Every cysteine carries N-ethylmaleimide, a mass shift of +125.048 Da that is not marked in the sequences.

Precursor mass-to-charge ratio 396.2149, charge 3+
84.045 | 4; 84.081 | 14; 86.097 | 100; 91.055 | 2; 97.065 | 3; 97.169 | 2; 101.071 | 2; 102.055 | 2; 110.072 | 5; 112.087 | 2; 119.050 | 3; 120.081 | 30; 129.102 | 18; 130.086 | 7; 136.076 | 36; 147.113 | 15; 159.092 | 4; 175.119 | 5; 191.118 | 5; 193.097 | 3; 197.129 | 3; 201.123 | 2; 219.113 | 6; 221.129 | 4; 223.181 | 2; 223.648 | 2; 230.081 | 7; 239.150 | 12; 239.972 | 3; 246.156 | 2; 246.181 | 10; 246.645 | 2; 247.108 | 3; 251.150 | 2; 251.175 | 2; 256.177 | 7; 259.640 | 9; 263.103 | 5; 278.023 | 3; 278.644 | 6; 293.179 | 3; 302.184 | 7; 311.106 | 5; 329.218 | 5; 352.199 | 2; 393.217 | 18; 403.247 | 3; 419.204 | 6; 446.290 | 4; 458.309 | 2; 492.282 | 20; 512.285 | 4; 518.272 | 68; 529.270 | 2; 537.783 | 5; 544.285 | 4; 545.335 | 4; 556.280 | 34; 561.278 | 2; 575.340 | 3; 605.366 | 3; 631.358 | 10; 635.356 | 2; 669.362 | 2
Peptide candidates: {"VRFDIYM(ox)VK": "99%"}
PTMs: oxidation on M7 | Chemical formula: C55H87N13O14S | Monoisotopic mass: 1185.6216 Da | Precursor mass error: +1.1 ppm | Explained intensity: 80% | Cleavages seen: 8 of 8 | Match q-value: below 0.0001 | Neutral mass: 1185.623 Da | Order not shown by the fragments: none
Annotated peaks: 147.113 y1, 246.181 y2, 393.217 y3, 556.280 y4, 278.644 y4++, 669.362 y5, 544.285 y8++, 256.177 b2, 403.247 b3, 518.272 b4, 259.640 b4++, 631.358 b5, 129.102 y1-H2O, 130.086 y1-NH3, 329.218 y3-CH4SO, 492.282 y4-CH4SO, 246.645 y4-CH4SO++, 605.366 y5-CH4SO, 512.285 y8-CH4SO++, 239.150 b2-NH3, 120.081 b2-NH3++, 263.103 int FD, 311.106 int YM(ox), 419.204 int RFD, 84.081 imm(K-NH3), 86.097 imm(L/I), 112.087 imm(R-NH3), 136.076 imm(Y)

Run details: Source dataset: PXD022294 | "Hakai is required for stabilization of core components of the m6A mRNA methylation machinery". The sample was obtained from Drosophila melanogaster. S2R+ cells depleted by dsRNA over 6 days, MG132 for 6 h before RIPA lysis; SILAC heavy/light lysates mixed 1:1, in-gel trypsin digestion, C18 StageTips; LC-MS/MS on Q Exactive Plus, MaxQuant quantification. Conditions of this sample: strain: S2R+; material: cells; genotype: control knockdown (lacZ dsRNA). Cleavage enzyme: trypsin. MS instrument: Q Exactive Plus | fragmentation: HCD.